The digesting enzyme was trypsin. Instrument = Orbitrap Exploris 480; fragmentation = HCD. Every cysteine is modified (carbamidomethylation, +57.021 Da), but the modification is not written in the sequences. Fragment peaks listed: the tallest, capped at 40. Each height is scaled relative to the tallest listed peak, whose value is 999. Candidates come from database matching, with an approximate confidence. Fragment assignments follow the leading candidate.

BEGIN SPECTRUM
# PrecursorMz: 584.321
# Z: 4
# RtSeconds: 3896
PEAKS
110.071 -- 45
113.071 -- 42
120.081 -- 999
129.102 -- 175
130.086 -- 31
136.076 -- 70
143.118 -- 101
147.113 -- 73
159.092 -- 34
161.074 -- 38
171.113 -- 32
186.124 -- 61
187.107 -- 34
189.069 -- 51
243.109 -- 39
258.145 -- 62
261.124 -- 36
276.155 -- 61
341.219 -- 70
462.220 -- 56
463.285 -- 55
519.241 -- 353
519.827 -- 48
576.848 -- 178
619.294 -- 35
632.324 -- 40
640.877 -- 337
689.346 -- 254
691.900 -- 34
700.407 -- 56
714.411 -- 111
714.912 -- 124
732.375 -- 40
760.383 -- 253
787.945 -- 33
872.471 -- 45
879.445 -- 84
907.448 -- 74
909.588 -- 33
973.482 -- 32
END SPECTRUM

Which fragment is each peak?
147.113 (y1), 276.155 (y2), 462.220 (y4), 519.241 (y5), 632.324 (y6), 689.346 (y7), 760.383 (y8), 907.448 (y9), 186.124 (b2), 463.285 (b8++), 519.827 (b9++), 576.848 (b10++), 640.877 (b11++), 714.411 (b12++), 787.945 (b13++), 129.102 (y1-H2O), 130.086 (y1-NH3), 258.145 (y2-H2O), 143.118 (internal GI-CO), 171.113 (internal GI), 243.109 (internal NQ), 110.071 (immonium H), 120.081 (immonium F), 136.076 (immonium Y), 714.912 (b12++ M+1)

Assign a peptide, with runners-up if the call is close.
GKLKVVHYINQFFAGIGGEEK
How sure: secure, 99%

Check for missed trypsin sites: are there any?
2 (after K2 and K4).

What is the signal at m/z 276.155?
It is y2 at m/z 276.155: the last 2 residues (EK), charge 1+.

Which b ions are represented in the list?
b2, b8, b9, b10, b11, b12 and b13.